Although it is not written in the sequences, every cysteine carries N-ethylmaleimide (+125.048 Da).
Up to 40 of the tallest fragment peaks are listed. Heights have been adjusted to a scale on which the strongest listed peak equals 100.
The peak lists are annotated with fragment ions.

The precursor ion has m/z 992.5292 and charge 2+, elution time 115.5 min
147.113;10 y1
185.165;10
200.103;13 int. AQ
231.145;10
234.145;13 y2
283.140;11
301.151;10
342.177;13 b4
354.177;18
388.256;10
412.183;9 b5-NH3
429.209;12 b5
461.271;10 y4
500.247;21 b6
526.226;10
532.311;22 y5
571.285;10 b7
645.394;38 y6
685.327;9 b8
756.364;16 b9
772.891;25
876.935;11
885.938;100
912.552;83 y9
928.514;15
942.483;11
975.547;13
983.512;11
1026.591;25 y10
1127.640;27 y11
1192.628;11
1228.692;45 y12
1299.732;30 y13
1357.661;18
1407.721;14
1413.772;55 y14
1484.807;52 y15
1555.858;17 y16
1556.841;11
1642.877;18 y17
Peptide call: AAAQSAANATTNPGILAQVSK (confidence 0.99)
Source protein: Fl(2)d-associated complex component (Flacc, Q9VWN4) | Protein positions: 802-822 | Taxon: Drosophila melanogaster | Stretches of unproven order: A1-Q4, P13-I15, Q18-V19

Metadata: Sample origin: Drosophila melanogaster. The sample: strain: S2R+; material: cells; genotype: control knockdown (lacZ dsRNA). Cleavage enzyme: trypsin. The peptide ions were fragmented by HCD; the mass spectrometer was Q Exactive Plus.